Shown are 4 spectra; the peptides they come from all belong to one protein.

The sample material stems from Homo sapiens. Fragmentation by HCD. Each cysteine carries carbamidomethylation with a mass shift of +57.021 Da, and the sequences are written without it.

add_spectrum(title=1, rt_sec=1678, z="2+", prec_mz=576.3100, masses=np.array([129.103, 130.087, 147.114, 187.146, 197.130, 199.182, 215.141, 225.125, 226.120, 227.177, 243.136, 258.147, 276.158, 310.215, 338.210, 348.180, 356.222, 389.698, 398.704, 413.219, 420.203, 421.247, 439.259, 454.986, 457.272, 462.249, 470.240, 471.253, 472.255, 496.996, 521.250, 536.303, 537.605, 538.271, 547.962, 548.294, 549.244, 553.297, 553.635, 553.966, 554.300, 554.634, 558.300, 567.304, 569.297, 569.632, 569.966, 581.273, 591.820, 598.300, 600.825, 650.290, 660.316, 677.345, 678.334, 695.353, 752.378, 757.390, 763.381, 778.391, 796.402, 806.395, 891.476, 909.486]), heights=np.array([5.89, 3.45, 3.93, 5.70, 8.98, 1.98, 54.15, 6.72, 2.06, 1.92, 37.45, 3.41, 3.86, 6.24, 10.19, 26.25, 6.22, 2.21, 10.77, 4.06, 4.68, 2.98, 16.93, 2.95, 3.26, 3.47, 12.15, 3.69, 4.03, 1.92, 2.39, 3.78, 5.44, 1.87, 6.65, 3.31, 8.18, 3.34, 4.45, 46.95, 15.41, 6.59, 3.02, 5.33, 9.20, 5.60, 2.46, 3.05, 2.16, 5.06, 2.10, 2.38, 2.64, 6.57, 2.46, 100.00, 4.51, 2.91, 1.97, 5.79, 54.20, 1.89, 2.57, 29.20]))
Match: ELITPQGHEK
Probability: 0.99
Annotation:
| m/z | ion |
|---|---|
| 129.103 | y1-H2O |
| 130.087 | y1-NH3 |
| 147.114 | y1 |
| 199.182 | LI-CO internal |
| 215.141 | a2 |
| 225.125 | b2-H2O |
| 226.120 | PQ internal |
| 227.177 | LI internal |
| 243.136 | b2 |
| 258.147 | y2-H2O |
| 276.158 | y2 |
| 338.210 | b3-H2O |
| 348.180 | y6 2+ |
| 356.222 | b3 |
| 389.698 | y7-H2O 2+ |
| 398.704 | y7 2+ |
| 413.219 | y3 |
| 420.203 | PQGH internal |
| 439.259 | b4-H2O |
| 457.272 | b4 |
| 470.240 | y4 |
| 549.244 | PQGHE internal |
| 567.304 | precursor-H2O 2+ |
| 581.273 | y5-NH3 |
| 598.300 | y5 |
| 677.345 | y6-H2O |
| 695.353 | y6 |
| 778.391 | y7-H2O |
| 796.402 | y7 |
| 891.476 | y8-H2O |
| 909.486 | y8 |

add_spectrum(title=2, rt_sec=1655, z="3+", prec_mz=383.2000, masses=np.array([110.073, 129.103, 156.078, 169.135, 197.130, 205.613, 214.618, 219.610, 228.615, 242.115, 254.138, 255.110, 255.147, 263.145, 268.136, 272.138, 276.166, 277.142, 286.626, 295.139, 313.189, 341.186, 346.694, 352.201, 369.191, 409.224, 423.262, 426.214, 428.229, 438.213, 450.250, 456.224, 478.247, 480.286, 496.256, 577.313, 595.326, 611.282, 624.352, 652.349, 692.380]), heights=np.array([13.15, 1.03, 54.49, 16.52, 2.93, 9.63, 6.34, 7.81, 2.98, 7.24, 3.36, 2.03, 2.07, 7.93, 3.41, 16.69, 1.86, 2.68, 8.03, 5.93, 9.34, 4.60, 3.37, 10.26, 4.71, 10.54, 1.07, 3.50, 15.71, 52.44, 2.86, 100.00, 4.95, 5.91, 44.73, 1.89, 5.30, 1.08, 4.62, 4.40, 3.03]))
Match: RDPSPVSGPVH
Probability: 0.90
Annotation:
| m/z | ion |
|---|---|
| 110.073 | Imm-H |
| 156.078 | y1 |
| 169.135 | PV-CO internal |
| 197.130 | PV internal |
| 219.610 | b4-H2O 2+ |
| 228.615 | b4 2+ |
| 242.115 | SGP internal |
| 255.110 | b2-NH3 |
| 255.147 | y2 |
| 268.136 | b5-H2O 2+ |
| 272.138 | b2 |
| 277.142 | b5 2+ |
| 341.186 | PVSG internal |
| 346.694 | y7 2+ |
| 352.201 | y3 |
| 369.191 | b3 |
| 409.224 | y4 |
| 428.229 | a4 |
| 438.213 | b4-H2O |
| 456.224 | b4 |
| 478.247 | y5-H2O |
| 496.256 | y5 |
| 577.313 | y6-H2O |
| 595.326 | y6 |
| 624.352 | a6 |
| 652.349 | b6 |
| 692.380 | y7 |

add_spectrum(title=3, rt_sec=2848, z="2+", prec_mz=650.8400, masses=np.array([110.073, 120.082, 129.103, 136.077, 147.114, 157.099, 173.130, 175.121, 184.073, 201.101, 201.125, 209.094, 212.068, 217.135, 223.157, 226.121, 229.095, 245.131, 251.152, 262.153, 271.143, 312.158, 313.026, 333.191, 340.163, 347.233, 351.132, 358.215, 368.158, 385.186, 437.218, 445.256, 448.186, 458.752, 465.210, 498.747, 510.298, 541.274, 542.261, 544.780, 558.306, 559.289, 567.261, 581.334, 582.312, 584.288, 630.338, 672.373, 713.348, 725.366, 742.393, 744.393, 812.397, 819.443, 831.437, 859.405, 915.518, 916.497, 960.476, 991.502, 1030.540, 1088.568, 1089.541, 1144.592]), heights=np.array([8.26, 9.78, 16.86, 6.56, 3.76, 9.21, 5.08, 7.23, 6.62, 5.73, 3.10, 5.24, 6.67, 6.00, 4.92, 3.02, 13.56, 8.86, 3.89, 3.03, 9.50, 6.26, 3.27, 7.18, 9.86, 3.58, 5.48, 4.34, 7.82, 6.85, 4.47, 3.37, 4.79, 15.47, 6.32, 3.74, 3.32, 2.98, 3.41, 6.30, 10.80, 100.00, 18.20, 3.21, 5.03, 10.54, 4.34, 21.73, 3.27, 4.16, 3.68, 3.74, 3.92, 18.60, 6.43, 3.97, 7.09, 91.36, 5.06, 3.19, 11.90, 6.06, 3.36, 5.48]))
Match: GVNNPFLPQ(deam)ASR
Probability: 0.99
Annotation:
| m/z | ion |
|---|---|
| 120.082 | Imm-F |
| 129.103 | a2 |
| 157.099 | b2 |
| 175.121 | y1 |
| 201.101 | NN-CO internal |
| 217.135 | PF-CO internal |
| 229.095 | NN internal |
| 245.131 | PF internal |
| 262.153 | y2 |
| 271.143 | b3 |
| 333.191 | y3 |
| 358.215 | PFL internal |
| 368.158 | b4-NH3 |
| 385.186 | b4 |
| 458.752 | y8 2+ |
| 465.210 | b5-NH3 |
| 541.274 | y5-H2O |
| 542.261 | y5-NH3 |
| 559.289 | y5 |
| 672.373 | y6 |
| 725.366 | b7-NH3 |
| 742.393 | b7 |
| 819.443 | y7 |
| 916.497 | y8 |
| 1030.540 | y9 |
| 1144.592 | y10 |

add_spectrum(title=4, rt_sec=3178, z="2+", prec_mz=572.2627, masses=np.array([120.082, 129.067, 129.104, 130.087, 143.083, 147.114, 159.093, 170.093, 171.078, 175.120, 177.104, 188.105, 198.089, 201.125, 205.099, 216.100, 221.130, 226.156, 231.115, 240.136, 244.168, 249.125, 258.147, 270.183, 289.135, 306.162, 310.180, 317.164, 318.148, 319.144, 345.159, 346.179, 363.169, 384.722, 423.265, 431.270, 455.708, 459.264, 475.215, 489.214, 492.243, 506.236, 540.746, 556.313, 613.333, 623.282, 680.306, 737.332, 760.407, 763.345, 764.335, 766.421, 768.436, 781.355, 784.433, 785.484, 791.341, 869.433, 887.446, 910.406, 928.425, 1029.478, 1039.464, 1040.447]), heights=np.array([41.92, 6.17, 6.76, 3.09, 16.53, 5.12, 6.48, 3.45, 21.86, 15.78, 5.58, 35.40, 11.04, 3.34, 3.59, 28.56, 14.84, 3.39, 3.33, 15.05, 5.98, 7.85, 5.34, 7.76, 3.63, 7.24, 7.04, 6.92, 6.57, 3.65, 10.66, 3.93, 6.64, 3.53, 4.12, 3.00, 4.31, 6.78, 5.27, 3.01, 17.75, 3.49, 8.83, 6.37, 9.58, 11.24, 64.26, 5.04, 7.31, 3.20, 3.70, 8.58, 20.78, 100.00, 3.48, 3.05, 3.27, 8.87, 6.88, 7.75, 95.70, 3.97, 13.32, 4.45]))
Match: NTFTGMWMR
Probability: 0.99
Annotation:
| m/z | ion |
|---|---|
| 120.082 | Imm-F |
| 159.093 | Imm-W |
| 175.120 | y1 |
| 188.105 | a2 |
| 198.089 | b2-H2O |
| 216.100 | b2 |
| 221.130 | TF-CO internal |
| 231.115 | TF-H2O internal |
| 249.125 | TF internal |
| 289.135 | y2-NH3 |
| 306.162 | y2 |
| 345.159 | b3-H2O |
| 363.169 | b3 |
| 455.708 | y7-H2O 2+ |
| 475.215 | y3-NH3 |
| 492.243 | y3 |
| 506.236 | y8-H2O 2+ |
| 623.282 | y4 |
| 680.306 | y5 |
| 763.345 | y6-H2O |
| 764.335 | y6-NH3 |
| 781.355 | y6 |
| 910.406 | y7-H2O |
| 928.425 | y7 |
| 1029.478 | y8 |

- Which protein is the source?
  N-acetylglucosamine-1-phosphotransferase subunit gamma (GNPTG, Q9UJJ9).

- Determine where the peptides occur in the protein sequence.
  GVNNPFLPQASR (37-48), RDPSPVSGPVH (53-63), NTFTGMWMR (116-124), ELITPQGHEK (198-207).

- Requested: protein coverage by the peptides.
  They cover 42 of 305 residues (14%).